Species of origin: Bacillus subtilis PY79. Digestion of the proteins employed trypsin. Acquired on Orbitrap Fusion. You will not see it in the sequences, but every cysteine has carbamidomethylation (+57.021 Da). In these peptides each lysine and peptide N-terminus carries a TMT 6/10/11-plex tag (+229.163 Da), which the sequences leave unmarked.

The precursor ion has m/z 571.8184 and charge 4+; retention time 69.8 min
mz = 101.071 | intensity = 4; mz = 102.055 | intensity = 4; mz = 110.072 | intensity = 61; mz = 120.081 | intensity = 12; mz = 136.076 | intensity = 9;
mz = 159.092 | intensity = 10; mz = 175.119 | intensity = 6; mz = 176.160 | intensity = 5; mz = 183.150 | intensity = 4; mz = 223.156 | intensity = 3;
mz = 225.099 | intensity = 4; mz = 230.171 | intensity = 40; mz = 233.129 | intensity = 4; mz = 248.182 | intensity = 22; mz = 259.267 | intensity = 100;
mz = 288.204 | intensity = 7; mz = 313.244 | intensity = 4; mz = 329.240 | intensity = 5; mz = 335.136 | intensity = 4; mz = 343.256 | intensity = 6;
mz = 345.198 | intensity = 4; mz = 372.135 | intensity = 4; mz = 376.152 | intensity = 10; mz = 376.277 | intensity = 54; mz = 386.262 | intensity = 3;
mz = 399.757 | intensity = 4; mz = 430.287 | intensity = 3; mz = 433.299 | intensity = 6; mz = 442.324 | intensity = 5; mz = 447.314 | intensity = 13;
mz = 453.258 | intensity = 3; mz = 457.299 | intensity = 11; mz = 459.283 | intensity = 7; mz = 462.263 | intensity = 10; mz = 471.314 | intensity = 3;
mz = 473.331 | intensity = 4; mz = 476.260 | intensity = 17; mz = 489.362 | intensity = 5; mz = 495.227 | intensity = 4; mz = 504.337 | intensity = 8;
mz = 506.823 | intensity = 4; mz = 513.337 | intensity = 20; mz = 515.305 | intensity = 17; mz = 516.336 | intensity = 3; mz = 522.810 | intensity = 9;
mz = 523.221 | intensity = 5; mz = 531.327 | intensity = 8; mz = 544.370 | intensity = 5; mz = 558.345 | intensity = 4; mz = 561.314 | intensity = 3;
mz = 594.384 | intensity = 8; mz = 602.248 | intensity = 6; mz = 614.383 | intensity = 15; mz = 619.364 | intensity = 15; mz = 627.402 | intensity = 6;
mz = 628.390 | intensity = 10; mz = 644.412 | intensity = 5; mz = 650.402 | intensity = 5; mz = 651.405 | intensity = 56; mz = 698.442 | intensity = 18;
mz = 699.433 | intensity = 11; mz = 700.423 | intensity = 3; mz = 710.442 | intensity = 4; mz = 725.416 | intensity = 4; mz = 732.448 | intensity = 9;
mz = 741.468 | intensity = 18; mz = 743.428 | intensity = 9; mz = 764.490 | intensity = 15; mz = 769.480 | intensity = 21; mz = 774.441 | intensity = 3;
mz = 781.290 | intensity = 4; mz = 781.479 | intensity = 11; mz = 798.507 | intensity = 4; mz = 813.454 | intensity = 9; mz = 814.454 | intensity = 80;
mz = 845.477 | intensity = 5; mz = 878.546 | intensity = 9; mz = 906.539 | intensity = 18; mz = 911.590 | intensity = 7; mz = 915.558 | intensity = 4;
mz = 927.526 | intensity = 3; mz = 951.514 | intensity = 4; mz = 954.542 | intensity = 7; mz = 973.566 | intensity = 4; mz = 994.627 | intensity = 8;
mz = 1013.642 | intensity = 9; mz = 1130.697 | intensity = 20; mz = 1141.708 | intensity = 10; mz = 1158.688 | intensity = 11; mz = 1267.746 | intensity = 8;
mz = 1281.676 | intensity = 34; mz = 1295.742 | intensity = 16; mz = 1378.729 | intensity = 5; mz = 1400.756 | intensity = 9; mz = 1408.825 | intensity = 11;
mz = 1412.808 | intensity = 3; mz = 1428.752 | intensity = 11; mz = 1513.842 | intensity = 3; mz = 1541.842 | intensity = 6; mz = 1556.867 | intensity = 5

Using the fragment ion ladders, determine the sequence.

For precursor m/z 571.8184 and charge 4+: neutral mass 2283.244 Da.

Starting from water plus a proton (19.018), the y series reads from the C-terminus:
y1 376.277: +357.259 = K(+229.16)
y2 513.337: +137.060 = H
y3 614.383: +101.046 = T
y4 743.428: +129.045 = E
y? 1378.729: +635.301 = an open gap
The gap from the last y ion to the whole peptide (MH+) is 905.52, which corresponds to an open gap

Starting from a proton (1.007), the b series reads from the N-terminus:
b1 343.256: +342.249 = L/I with the terminal +229.16
b2 457.299: +114.043 = N
b4 698.442: +241.143 = a gap, perhaps L/I + Q
b5 769.480: +71.038 = A
b6 906.539: +137.059 = H
b? 1281.676: +375.137 = an open gap
b? 1428.752: +147.076 = F
b? 1541.842: +113.090 = L/I

That gives LN[241.143]AH[375.137]FLETHK; these steps do not settle the rest. L is written for L/I.

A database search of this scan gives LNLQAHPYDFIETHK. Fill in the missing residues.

Gap 241.143 -> LQ (241.143)
Gap 375.137 -> PYD (375.143)
Its calculated mass is 2283.242 Da, and the precursor gives 2283.244.

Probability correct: 0.99
Fragment ions:
| m/z | ion |
|---|---|
| 101.071 | imm. Q |
| 102.055 | imm. E |
| 110.072 | imm. H |
| 120.081 | imm. F |
| 136.076 | imm. Y |
| 230.171 | tag ion |
| 343.256 | b1 |
| 376.152 | internal PYD |
| 376.277 | y1 |
| 457.299 | b2 |
| 513.337 | y2 |
| 523.221 | internal PYDF |
| 614.383 | y3 |
| 698.442 | b4 |
| 725.416 | y4-H2O |
| 743.428 | y4 |
| 769.480 | b5 |
| 878.546 | a6 |
| 906.539 | b6 |
| 1281.676 | b9 |
| 1378.729 | y9 |
| 1400.756 | a10 |
| 1428.752 | b10 |
| 1513.842 | a11 |
| 1541.842 | b11 |
Likely interfering peptide: GLDIADHIGFAK, charge 3, m/z 572.33; its peaks: y2 447.314, b3 515.305, y3 594.384, b4 628.390, y4 651.405, y5 764.490, b6 814.454, b7 951.514